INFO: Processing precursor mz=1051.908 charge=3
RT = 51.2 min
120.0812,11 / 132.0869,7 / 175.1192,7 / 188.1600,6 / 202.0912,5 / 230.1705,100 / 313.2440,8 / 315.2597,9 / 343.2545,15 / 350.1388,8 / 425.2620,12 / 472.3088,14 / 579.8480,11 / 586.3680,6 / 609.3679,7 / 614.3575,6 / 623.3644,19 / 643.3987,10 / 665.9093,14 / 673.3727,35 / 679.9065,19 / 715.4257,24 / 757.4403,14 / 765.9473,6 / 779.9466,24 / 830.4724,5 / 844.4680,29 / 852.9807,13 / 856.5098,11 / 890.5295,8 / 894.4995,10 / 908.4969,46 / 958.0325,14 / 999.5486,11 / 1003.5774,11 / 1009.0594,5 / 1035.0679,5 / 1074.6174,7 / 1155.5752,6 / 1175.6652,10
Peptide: (tmt)-LSQDK(tmt)QSLAEEQVTAFVNK(tmt)PSM(ox)
Estimated probability: 0.80
Alternative assignments: (tmt)-LSQDK(tmt)QSLAEEQVTAFVNK(tmt)P(ox)SM, probability 0.20
The fragments leave the site open.
Taxon: Mus musculus; Neutral mass: 3152.702 Da
Fragment assignments (best match):
mz,ion
230.1705,whole tag
908.4969,b12²⁺
673.3727,b4
844.4680,b11²⁺
779.9466,b10²⁺
715.4257,b9²⁺
679.9065,b8²⁺
623.3644,b7²⁺
343.2545,b1
958.0325,b13²⁺
757.4403,y5-CH4SO
472.3088,int NK(tmt)
120.0812,imm F
579.8480,b6²⁺
999.5486,b14-H2O²⁺
1003.5774,y7-CH4SO
856.5098,y6-CH4SO
643.3987,y4-CH4SO
1175.6652,y9-CH4SO
315.2597,a1
350.1388,y3
1074.6174,y8-CH4SO
614.3575,b7-H2O²⁺
1035.0679,b15-H2O²⁺

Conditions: The sample was obtained from Mus musculus. The sample: strain: C57BL/6 background; material: tibialis anterior muscle; health: mixed: healthy and Duchenne muscular dystrophy models; time: 16 weeks of age; multiplexed genotypes: wild type, mdx, mdx52 (3 mice each); fraction: IEF fraction 62. enzyme=trypsin. The peptide ions were fragmented by HCD; the mass spectrometer was Q Exactive.